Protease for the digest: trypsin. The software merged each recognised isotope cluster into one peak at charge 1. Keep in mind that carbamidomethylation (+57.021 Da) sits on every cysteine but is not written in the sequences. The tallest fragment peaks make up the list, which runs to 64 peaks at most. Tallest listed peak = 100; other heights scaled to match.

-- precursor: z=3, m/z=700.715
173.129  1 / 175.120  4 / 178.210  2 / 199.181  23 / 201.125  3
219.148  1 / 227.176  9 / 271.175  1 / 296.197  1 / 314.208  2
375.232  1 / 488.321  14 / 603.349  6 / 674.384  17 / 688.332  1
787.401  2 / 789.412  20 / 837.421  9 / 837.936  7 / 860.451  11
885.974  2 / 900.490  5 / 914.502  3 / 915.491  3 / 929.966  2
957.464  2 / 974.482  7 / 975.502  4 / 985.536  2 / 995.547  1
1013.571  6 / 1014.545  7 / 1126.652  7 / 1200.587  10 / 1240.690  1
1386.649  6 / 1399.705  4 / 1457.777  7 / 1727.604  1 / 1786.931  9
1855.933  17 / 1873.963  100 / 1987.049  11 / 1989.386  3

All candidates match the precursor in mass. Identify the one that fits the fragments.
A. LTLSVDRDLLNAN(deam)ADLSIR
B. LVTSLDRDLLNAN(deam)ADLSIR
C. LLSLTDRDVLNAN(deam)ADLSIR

The peptide is LLSLTDRDVLNAN(deam)ADLSIR (C).

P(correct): 99%
Identified fragments: 173.129 (int LS-CO), 175.120 (y1), 199.181 (a2), 201.125 (int LS), 227.176 (b2), 271.175 (y2-NH3), 296.197 (b3-H2O), 314.208 (b3), 375.232 (y3), 488.321 (y4), 603.349 (y5), 674.384 (y6), 789.412 (y7), 837.421 (y15++), 860.451 (y8), 914.502 (b8), 957.464 (y9-NH3), 974.482 (y9), 995.547 (b9-H2O), 1013.571 (b9), 1126.652 (b10), 1240.690 (b11), 1457.777 (y13), 1786.931 (y16), 1873.963 (y17), 1987.049 (y18)